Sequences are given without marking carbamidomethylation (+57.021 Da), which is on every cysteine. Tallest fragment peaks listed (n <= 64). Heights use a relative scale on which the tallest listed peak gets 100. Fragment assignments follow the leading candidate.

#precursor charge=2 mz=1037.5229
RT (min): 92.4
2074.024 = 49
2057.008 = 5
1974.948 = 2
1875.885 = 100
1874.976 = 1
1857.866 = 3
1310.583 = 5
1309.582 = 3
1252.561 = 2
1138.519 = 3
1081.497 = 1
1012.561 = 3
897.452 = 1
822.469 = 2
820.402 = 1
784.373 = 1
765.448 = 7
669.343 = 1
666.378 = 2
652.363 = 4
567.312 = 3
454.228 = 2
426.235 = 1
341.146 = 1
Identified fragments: 1081.497 -> y9 | 1138.519 -> y10 | 1252.561 -> y11 | 1309.582 -> y12 | 1875.885 -> y18 | 1974.948 -> y19 | 652.363 -> b7 | 765.448 -> b8 | 822.469 -> b9 | 1857.866 -> y18-18 | 2074.024 -> precursor | 341.146 -> internal PGAD | 454.228 -> internal PGADL | 567.312 -> internal PGADLI
Best candidate: VVPGADLIGNGFDAMAEELR (strong, 90%)
PTMs: none; Intensity explained: 89%; Protein: Complement component 6, duplicate 2 (c6, A0A674AXB7); Protein positions: 284-303; Precursor neutral mass: 2073.031 Da; Order not shown by the fragments: P3-L7, F12-R20

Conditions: The peptides come from proteins digested with trypsin. Which instrument? timsTOF Pro.